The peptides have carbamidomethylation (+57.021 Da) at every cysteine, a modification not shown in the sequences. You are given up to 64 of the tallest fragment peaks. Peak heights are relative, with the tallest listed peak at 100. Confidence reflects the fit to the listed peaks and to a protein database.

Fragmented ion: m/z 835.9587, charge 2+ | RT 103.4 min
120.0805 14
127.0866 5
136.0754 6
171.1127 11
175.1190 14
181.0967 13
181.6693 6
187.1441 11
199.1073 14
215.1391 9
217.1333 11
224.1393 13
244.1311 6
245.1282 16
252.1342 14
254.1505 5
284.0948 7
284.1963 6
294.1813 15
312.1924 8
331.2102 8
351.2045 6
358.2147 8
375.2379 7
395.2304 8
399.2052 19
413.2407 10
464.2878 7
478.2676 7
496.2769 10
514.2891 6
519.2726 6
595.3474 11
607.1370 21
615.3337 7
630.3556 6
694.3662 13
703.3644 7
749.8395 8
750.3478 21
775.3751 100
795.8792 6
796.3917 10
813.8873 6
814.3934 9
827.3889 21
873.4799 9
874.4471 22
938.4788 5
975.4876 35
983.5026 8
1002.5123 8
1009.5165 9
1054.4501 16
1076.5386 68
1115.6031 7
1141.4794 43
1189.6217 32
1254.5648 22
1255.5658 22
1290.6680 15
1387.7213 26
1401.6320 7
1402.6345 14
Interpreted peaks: 175.1190 (y1 +R), 775.3751 (y6), 874.4471 (y7 +V), 975.4876 (y8 +T), 1076.5386 (y9 +T), 1189.6217 (y10 +I), 1290.6680 (y11 +T), 1387.7213 (y12 +P), 694.3662 (y12^2+), 171.1127 (b2 +LG), 284.1963 (b3 +I), 464.2878 (b5-18), 294.1813 (int(IPT-18)), 312.1924 (int(IPT)), 413.2407 (int(PTIT)), 514.2891 (int(PTITT))
Rank 1: LGIPTITTVPWTTDR
ID confidence: near certain, 99%
Not ruled out: none found
PTMs: none
Chemical formula: C76H123N19O23
Error: -0.6 ppm
Explained intensity: 42%
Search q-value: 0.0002
Protein match: Trk system potassium uptake protein TrkA (ceoB, I6XF25)
Location: 111-125
Order not shown by the fragments: L1-G2, P10-D14

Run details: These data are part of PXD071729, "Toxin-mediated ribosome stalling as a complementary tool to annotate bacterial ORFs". Sampled organism(s): Mycobacterium tuberculosis H37Rv. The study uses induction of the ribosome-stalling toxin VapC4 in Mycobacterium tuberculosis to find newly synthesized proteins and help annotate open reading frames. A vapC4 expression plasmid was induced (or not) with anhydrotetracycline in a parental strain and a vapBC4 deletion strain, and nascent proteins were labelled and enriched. The digestion used trypsin. The mass spectrometer used for acquisition was Orbitrap Eclipse.